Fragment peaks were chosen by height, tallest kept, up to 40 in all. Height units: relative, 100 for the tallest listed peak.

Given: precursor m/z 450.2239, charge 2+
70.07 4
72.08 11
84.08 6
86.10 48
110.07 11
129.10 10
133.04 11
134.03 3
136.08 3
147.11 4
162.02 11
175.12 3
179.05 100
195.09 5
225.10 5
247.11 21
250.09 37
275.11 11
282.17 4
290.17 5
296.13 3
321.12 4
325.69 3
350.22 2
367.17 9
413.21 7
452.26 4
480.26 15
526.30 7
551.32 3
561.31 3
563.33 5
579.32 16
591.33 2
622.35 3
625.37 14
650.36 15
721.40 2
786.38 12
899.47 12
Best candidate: HSAALVAAC[Carbamidomethyl] (99%)
Molecular formula: C37H62N12O12S
Intensity explained: 67%
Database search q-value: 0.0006
Termini: one end was not made by the enzyme
Order not fixed by the main ion series: H1-S2
Assigned peaks:
72.08,immonium V
86.10,immonium L/I
110.07,immonium H
133.04,immonium C(cam)
179.05,y1
225.10,b2
250.09,y2
290.17,b6²⁺
296.13,b3
321.12,y3
325.69,b7²⁺
367.17,b4
452.26,a5
480.26,b5
561.31,b6-H2O
579.32,b6
650.36,b7
721.40,b8

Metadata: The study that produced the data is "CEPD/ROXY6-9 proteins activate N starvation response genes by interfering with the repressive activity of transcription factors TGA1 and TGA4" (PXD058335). Source species: Arabidopsis thaliana. Proximity labeling (TurboID) was used to identify proteins near the glutaredoxin-like protein ROXY9/CEPD in Arabidopsis roots, to understand how CEPDs activate nitrogen starvation response genes through TGA1/TGA4 transcription factors. Roots from UBQ10:HA2-TurboID-ROXY9 lines (cepd quadruple mutant background) and a UBQ10:HA2-TurboID control line, grown under full-nutrition or full-to-low nitrogen transfer regimes, were biotin-labeled in 4 independent experiments. Sample details: strain: Col-0; material: root; treatment: biotin 150 µM, 1 h; extract: streptavidin pull-down of biotinylated proteins. The proteins had been digested by trypsin. The peptides were measured on Q Exactive HF. These are deconvoluted peaks, so an ion of higher charge, the precursor included, can appear at its 1+ m/z.